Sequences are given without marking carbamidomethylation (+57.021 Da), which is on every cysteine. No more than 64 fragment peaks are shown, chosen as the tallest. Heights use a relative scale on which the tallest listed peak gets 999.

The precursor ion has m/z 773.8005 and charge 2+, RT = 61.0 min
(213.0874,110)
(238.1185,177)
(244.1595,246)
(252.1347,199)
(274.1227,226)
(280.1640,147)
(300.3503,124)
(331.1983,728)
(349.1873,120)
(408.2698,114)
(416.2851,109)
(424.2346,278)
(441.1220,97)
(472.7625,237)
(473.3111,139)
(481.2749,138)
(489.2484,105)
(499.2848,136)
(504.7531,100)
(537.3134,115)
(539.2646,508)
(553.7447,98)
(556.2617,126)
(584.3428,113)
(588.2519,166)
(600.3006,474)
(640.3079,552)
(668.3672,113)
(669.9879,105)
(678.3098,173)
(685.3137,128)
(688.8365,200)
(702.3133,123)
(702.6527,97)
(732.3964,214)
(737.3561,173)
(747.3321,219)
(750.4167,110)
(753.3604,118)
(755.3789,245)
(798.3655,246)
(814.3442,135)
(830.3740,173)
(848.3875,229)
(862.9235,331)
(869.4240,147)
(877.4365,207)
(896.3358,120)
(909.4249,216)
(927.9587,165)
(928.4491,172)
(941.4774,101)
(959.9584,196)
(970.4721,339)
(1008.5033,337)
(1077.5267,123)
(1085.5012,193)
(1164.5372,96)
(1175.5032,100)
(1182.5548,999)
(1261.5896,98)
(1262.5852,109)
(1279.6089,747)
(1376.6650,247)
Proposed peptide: LCS[Phospho]PLS[Phospho]EPGDPSK
Probability: 0.90
Theoretical neutral mass: 1545.5823 Da
Intensity explained: 20%
Species: Homo sapiens
Residues the ladder does not order: L1-C2, P4-L5, S6-E7, P8-D10, P11-K13
Fragment matches: 274.1227 b2, 331.1983 y3, 441.1220 b3, 504.7531 y10-H3PO4^2+, 553.7447 y10^2+, 588.2519 y11-H3PO4^2+, 600.3006 y6, 798.3655 y8-H3PO4, 896.3358 y8, 1008.5033 y10-H3PO4, 1175.5032 y11-H3PO4

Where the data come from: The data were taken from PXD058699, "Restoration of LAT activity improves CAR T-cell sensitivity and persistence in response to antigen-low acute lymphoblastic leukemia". The analysed material came from Homo sapiens. For digestion, trypsin was used. The mass spectrometer used was Q Exactive HF-X, with HCD as the fragmentation method.